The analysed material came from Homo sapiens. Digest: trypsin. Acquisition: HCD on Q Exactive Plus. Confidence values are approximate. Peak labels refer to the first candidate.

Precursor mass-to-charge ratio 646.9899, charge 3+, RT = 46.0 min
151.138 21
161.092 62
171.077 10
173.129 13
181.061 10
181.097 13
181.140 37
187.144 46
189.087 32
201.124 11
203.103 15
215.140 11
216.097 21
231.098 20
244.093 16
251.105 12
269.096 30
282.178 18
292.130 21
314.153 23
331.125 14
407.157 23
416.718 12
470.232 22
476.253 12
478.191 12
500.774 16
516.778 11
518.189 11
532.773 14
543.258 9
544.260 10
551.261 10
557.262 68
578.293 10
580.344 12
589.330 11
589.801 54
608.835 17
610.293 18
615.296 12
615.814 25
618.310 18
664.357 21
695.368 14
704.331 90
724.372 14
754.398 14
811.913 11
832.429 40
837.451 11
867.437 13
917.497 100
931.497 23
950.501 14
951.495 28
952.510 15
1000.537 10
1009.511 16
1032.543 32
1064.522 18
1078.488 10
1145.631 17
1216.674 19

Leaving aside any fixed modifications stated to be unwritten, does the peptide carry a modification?
The answer is yes: a SILAC label on K17.

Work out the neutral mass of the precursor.
1937.948 Da; that is (m/z − 1.00728) times 3.

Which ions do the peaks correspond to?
{"y1": 151.138, "y2": 282.178, "y5": 580.344, "y6": 695.368, "y7": 832.429, "y7^2": 416.718, "y8": 931.497, "y9": 1032.543, "y9^2": 516.778, "y10": 1145.631, "y11": 1216.674, "y11^2": 608.835, "y13^2": 754.398, "y14^2": 811.913, "b2": 189.087, "y12-NH3^2": 664.357, "y15-NH3^2": 867.437, "b2-H2O": 171.077, "a2": 161.092, "int(SQD)": 331.125, "int(QDY)": 407.157, "int(YQAL)": 476.253, "int(DYQA)": 478.191}

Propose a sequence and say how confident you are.
TSQDYQALTVHDNLAMK(+4.03)
ID confidence: 0.99

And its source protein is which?
Condensin complex subunit 3 (NCAPG, Q9BPX3), residues 817 to 833.

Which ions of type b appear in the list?
b2.